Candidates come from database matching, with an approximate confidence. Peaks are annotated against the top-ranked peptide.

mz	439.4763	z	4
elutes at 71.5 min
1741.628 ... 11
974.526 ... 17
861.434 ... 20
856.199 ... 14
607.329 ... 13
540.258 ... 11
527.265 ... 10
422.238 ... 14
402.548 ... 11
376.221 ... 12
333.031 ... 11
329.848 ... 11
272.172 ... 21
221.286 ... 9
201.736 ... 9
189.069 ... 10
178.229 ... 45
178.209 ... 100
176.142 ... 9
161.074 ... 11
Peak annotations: {"y4": 540.26, "y7": 861.43, "y8": 974.53}
Interpretation: VGMEINHLHALFMSR [weak, 60%]

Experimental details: Biological source: Homo sapiens. Recorded for this sample: strain: HEK293T; material: cells; extract: K-ε-GG ubiquitin remnant peptide enrichment. Proteolytic enzyme: trypsin. Acquired on Orbitrap Fusion Lumos with HCD.